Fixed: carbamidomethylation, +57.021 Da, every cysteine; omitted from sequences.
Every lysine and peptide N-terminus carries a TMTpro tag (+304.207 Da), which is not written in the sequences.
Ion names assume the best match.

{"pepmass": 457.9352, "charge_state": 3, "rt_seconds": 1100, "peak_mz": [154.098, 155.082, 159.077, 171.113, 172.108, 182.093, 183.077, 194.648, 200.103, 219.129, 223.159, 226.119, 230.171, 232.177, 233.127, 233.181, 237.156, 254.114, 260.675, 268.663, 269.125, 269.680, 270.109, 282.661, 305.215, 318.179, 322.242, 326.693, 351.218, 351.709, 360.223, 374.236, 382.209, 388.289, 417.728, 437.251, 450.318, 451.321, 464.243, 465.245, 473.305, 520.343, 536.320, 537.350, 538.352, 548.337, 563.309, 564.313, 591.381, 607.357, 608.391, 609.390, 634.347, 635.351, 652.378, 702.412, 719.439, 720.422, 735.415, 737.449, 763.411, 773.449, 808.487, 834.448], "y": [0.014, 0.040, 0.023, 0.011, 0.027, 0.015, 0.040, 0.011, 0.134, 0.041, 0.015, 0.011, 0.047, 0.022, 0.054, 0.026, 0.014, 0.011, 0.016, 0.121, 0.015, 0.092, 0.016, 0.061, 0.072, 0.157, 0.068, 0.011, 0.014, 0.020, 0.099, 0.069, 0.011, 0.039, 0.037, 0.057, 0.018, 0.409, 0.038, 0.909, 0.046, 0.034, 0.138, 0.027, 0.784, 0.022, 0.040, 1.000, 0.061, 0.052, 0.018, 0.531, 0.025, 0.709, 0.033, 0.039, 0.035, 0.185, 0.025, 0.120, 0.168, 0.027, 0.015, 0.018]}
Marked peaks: 451.321 = y1; 538.352 = y2; 269.680 = y2++; 609.390 = y3; 737.449 = y4; 808.487 = y5; 465.245 = b1; 564.313 = b2; 635.351 = b3; 763.411 = b4; 834.448 = b5; 520.343 = y2-H2O; 260.675 = y2-H2O++; 591.381 = y3-H2O; 719.439 = y4-H2O; 720.422 = y4-NH3; 360.223 = y4-H2O++; 437.251 = a1; 536.320 = a2; 607.357 = a3; 735.415 = a4; 159.077 = internal AS; 171.113 = internal VA; 172.108 = internal AQ-CO; 200.103 = internal AQ; 305.215 = tag ion
Sequence: CVAQASK, 0.99
Mods: only the fixed ones; Calculated monoisotopic mass: 1370.7837 Da; Intensity explained: 81%; Backbone bonds with an ion: 6 of 6

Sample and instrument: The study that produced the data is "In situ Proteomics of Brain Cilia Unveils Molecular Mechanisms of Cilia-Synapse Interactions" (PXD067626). The sample analysed here came from Mus musculus. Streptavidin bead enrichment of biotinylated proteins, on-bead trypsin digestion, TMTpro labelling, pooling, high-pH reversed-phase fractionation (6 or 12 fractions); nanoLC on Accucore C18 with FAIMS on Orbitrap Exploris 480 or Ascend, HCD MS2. The digest was prepared with trypsin. The method of fragmentation was HCD.